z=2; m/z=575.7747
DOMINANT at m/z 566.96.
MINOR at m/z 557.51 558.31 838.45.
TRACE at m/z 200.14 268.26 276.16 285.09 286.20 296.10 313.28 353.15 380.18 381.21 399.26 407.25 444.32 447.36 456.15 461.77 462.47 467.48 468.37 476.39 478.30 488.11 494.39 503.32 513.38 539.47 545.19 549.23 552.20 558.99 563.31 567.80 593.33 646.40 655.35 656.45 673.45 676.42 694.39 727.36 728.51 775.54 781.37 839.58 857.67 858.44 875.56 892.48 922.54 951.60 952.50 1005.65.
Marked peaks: 276.16 -> y2, 478.30 -> y4, 694.39 -> y6, 838.45 -> y8, 951.60 -> y9, 476.39 -> y9^2, 313.28 -> b3, 875.56 -> b9, 296.10 -> b3-NH3, 727.36 -> b8-NH3, 858.44 -> b9-NH3, 566.96 -> precursor-H2O^2, 728.51 -> b8-NH3 M+1, 839.58 -> y8 M+1, 952.50 -> y9 M+1
Match: QAIGSTDAMKE
ID confidence: secure
Mods: none
Theoretical neutral mass: 1149.5336 Da
Mass error: +1.1 ppm
Backbone bonds with an ion: 5 of 10
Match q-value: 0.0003
Taxon: Bacillus subtilis
Peptide ends: one end was not made by the enzyme

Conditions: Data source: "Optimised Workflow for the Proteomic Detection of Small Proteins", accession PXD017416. The origin of the sample is Bacillus subtilis subsp. subtilis str. 168. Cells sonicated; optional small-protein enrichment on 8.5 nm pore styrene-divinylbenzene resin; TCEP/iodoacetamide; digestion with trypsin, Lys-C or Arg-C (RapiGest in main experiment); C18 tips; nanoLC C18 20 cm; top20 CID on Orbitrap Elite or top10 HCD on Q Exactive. Conditions of this sample: strain: 168 trp+; material: cells (intracellular proteins); extract: Arg-C digest; method: LTQ Orbitrap Elite, CID. The protease used was trypsin. Fragmentation by CID. Fragment tolerance: 0.5 m/z.